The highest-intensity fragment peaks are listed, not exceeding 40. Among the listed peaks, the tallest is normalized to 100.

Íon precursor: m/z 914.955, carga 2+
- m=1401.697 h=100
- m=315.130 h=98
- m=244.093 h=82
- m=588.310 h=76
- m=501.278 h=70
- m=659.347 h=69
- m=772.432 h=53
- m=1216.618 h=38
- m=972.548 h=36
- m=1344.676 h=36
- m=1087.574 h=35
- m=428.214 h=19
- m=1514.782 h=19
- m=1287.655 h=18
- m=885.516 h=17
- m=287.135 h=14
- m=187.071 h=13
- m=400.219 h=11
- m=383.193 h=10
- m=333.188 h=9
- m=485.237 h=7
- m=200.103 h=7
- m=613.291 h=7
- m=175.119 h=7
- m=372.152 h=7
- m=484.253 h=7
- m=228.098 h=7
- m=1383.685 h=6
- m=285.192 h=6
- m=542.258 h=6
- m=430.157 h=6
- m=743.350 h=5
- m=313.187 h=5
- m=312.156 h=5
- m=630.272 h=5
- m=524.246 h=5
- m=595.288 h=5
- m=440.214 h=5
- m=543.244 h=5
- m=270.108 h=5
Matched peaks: 175.119 y1 +R, 333.188 y3 +GT, 501.278 y5 +PA, 588.310 y6 +S, 659.347 y7 +A, 772.432 y8 +L, 885.516 y9 +L, 972.548 y10 +S, 1087.574 y11 +D, 1216.618 y12 +E, 1287.655 y13 +A, 1344.676 y14 +G, 1401.697 y15 +G, 1514.782 y16 +L, 187.071 b2 +DA, 244.093 b3 +G, 315.130 b4 +A, 428.214 b5 +L, 485.237 b6 +G, 542.258 b7 +G, 613.291 b8 +A, 484.253 y5-NH3, 1383.685 y15-H2O, 524.246 b7-H2O, 595.288 b8-H2O, 287.135 a4, 400.219 a5, 200.103 internal-AGA, 313.187 internal-AGAL
Candidate: DAGALGGAEDSLLASPAGTR, probability 99%
Modifications: none; Elemental formula: C75H125N23O30; Neutral mass: 1827.895 Da

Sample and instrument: Sample conditions: run type: standard. MS2 fragmentation method: HCD. The peptides are synthetic standards.